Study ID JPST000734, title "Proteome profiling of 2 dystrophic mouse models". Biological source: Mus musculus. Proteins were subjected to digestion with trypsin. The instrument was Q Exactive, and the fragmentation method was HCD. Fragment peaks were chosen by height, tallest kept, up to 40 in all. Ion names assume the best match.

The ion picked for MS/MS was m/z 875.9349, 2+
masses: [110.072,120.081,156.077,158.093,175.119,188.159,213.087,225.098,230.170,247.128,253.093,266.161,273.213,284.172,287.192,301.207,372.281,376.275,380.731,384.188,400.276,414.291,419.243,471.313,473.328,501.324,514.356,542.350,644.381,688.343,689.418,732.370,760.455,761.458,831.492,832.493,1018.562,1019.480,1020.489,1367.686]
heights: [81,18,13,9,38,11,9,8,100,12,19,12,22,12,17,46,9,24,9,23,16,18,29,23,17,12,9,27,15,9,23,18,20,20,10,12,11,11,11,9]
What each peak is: 158.093 [y1-NH3], 175.119 [y1], 230.170 [intact tag], 287.192 [b1], 372.281 [a2], 400.276 [b2], 419.243 [y3], 473.328 [a3], 501.324 [b3], 644.381 [b4], 732.370 [y6]
Peptide matches: {"[TMT6plex]-GLTE[Methyl]MEDTPDMLR": "probable"}
Monoisotopic mass: 1749.8480 Da
Matched intensity: 34%
Backbone bonds with an ion: 7 of 12
Neutral mass: 1749.855 Da